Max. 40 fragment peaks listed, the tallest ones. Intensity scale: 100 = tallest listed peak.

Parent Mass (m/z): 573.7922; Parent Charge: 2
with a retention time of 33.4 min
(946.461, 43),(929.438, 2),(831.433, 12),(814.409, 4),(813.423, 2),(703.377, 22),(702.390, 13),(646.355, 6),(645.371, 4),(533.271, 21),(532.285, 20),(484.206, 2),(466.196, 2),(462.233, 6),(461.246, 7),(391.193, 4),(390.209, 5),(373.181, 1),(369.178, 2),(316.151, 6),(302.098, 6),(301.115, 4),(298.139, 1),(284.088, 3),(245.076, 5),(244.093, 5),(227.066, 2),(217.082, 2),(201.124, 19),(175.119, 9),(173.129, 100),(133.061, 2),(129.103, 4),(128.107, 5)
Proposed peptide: TVDQ[Deamidated]GIAASQR 75% or TVDQGIAASQ[Deamidated]R 20%
The peaks do not settle the modification site.
Measured neutral mass: 1145.570 Da
Ion assignments for the first candidate:
173.129 a2+
946.461 y9+
532.285 y5+
201.124 b2+
702.390 y7+
831.433 y8+
175.119 y1+
461.246 y4+
316.151 b3+
302.098 int(DQ[Deamidated]G)
390.209 y3+
245.076 int(DQ[Deamidated])
645.371 y6+
814.409 y8-NH3+
929.438 y9-NH3+
813.423 y8-H2O+
217.082 int(DQ[Deamidated]-CO)
484.206 b5-H2O+
298.139 b3-H2O+
373.181 y3-NH3+

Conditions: The sample is from Homo sapiens. The proteins were cleaved with trypsin. Fragmentation type: HCD.